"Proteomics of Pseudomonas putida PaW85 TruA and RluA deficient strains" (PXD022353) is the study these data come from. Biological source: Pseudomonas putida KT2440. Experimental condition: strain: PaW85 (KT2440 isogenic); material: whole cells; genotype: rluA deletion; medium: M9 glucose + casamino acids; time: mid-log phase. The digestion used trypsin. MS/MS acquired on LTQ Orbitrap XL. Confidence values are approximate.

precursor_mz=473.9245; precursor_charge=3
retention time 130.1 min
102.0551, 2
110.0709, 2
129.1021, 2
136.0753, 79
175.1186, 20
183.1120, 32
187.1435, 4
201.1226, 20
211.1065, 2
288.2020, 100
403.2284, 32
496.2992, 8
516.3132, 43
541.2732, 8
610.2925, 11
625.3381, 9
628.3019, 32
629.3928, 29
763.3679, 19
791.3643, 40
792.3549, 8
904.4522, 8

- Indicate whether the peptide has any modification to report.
  None.

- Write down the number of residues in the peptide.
  The peptide is 12 residues long.

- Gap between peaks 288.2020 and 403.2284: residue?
  A residue mass of 115.0269, that of aspartate (D), matches the observed gap of 115.0264.

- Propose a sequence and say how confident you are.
  RPGTESYLIDLR (99%)

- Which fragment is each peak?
  y1+ +R = 175.1186, y2+ +L = 288.2020, y3+ +D = 403.2284, y4+ +I = 516.3132, y5+ +L = 629.3928, b5+ = 541.2732, b6+ +S = 628.3019, b7+ +Y = 791.3643, b8+ +L = 904.4522, b6-H2O+ = 610.2925, a7+ = 763.3679, immonium E = 102.0551, immonium Y = 136.0753

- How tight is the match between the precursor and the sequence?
  The deviation from the calculated m/z of 473.9245 is -0.1 ppm.

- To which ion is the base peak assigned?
  Ion: y2+. m/z: 288.2020. Corresponds to the last 2 residues (LR), charge 1+.

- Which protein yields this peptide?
  DUF1513 domain-containing protein (PP_0908, Q88PE2), residues 84 to 95.

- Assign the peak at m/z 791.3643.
  m/z 791.3643 is labelled b7+, which refers to the first 7 residues (RPGTESY), charge 1+.